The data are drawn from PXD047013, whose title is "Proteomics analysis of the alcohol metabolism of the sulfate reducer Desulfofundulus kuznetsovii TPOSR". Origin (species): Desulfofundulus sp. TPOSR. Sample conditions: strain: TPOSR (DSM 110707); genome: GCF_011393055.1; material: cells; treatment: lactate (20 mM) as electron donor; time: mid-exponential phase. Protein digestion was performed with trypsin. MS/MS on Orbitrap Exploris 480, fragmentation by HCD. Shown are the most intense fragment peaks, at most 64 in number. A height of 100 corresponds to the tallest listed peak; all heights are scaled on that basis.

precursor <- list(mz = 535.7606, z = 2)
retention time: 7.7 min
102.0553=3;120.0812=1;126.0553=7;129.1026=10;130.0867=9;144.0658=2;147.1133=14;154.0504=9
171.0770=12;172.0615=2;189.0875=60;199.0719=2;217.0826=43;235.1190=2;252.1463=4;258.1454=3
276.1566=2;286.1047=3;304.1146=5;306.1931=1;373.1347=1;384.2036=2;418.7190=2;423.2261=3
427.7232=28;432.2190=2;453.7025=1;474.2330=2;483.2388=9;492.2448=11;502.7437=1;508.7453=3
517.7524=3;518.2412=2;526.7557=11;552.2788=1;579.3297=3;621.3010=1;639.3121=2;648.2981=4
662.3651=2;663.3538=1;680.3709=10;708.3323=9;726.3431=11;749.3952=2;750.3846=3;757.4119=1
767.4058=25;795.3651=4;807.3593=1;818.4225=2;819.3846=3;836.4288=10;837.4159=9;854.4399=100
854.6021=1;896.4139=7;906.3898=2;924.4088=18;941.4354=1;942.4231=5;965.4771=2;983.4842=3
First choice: SESSTRFEK
Posterior probability: 0.99
Modifications: none
Molecular formula: C44H71N13O18
Monoisotopic mass: 1069.5040 Da
Error: +2.5 ppm
Bond coverage: 8 of 8
Order not fixed by the main ion series: none
Peak labels: 102.06 = imm E; 120.08 = imm F; 129.10 = y1-H2O+; 130.09 = y1-NH3+; 147.11 = y1+; 189.09 = a2+; 199.07 = b2-H2O+; 217.08 = b2+; 258.15 = y2-H2O+; 276.16 = y2+; 286.10 = b3-H2O+; 304.11 = b3+; 373.13 = b4-H2O+; 384.20 = y6++; 418.72 = y7-H2O++; 423.23 = y3+; 427.72 = y7++; 432.22 = int. SSTR; 453.70 = b8-H2O++; 483.24 = y8-H2O++; 492.24 = y8++; 526.76 = precursor-H2O++; 579.33 = y4+; 648.30 = b6+; 662.37 = y5-H2O+; 663.35 = y5-NH3+; 680.37 = y5+; 749.40 = y6-H2O+; 750.38 = y6-NH3+; 767.41 = y6+; 795.37 = b7+; 836.43 = y7-H2O+; 837.42 = y7-NH3+; 854.44 = y7+; 896.41 = a8+; 906.39 = b8-H2O+; 924.41 = b8+; 965.48 = y8-H2O+; 983.48 = y8+